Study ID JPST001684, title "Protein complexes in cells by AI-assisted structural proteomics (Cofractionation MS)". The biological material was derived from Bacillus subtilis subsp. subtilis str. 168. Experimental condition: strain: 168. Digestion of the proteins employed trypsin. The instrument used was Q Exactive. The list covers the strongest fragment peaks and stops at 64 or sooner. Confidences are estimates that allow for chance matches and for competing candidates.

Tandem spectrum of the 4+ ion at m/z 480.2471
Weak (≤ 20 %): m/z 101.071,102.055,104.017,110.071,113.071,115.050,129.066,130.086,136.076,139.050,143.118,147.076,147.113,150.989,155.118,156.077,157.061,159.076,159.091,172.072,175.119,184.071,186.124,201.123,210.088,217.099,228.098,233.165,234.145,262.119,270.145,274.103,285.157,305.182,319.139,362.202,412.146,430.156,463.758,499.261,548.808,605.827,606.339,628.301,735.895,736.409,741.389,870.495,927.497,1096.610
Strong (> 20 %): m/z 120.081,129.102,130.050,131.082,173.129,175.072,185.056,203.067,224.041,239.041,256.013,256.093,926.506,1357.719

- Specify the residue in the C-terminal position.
  Lysine (K).

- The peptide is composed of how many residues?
  Length: 19 residues.

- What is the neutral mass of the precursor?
  From (m/z − 1.00728) × 4 we get 1916.959 Da.

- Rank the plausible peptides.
  DSASSIFNGIGKIEHGASK
Confidence: high, 99%
Alternative assignments: nothing close

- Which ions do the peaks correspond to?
  147.11 = y1, 234.15 = y2, 305.18 = y3, 362.20 = y4, 499.26 = y5, 628.30 = y6, 741.39 = y7, 926.51 = y9, 463.76 = y9^2, 1096.61 = y11, 548.81 = y11^2, 605.83 = y12^2, 1357.72 = y13, 203.07 = b2, 274.10 = b3, 129.10 = y1-H2O, 130.09 = y1-NH3, 185.06 = b2-H2O, 256.09 = b3-H2O, 430.16 = b5-H2O, 175.07 = a2, 101.07 = internal GA-CO, 129.07 = internal GA, 131.08 = internal SA-CO, 159.08 = internal SA, 172.07 = internal NG, 173.13 = internal SI-CO, 186.12 = internal GK, 201.12 = internal SI, 262.12 = internal FN, 285.16 = internal NGI, 319.14 = internal FNG, 102.06 = imm E, 110.07 = imm H, 120.08 = imm F

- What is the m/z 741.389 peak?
  m/z 741.389 corresponds to y7, i.e. the last 7 residues (IEHGASK), charge 1+.

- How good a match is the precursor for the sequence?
  The calculated value is m/z 480.2471, and the resulting error is 0.0 ppm.